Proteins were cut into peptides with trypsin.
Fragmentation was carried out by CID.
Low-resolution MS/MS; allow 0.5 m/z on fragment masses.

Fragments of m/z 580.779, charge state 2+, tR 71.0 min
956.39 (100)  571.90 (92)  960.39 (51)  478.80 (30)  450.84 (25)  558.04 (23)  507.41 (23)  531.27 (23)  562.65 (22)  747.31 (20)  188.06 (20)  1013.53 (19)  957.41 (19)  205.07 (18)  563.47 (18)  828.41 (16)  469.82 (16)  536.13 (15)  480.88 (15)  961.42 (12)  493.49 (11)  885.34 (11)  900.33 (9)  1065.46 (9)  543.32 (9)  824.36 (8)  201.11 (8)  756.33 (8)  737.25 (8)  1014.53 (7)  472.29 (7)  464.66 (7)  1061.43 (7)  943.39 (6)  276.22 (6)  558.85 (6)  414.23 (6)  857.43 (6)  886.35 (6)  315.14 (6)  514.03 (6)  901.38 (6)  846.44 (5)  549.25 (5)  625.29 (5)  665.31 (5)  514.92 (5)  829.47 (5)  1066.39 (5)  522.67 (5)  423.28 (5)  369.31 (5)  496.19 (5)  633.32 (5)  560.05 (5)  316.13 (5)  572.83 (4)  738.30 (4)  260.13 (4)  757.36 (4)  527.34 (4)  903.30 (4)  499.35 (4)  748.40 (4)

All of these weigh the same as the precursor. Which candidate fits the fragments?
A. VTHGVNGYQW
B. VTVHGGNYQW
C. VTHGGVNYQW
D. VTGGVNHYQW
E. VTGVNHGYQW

Candidate D: VTGGVNHYQW. Ion types: b and y; matched: 12 for A, 13 for B, 13 for C, 18 for D and 13 for E.

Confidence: 99%
Peak identities: y1-NH3 at 188.06 | b2 at 201.11 | y1 at 205.07 | b5 at 414.23 | b9(2+) at 478.80 | y8(2+) at 480.88 | y3 at 496.19 | y9(2+) at 531.27 | precursor-H2O(2+) at 571.90 | y4 at 633.32 | b7 at 665.31 | y5 at 747.31 | y5 isotope at 748.40 | b8 at 828.41 | b8 isotope at 829.47 | y6 at 846.44 | y7-H2O at 885.34 | y7 at 903.30 | y8-NH3 at 943.39 | b9 at 956.39 | b9 isotope at 957.41 | y8 at 960.39 | y8 isotope at 961.42 | y9 at 1061.43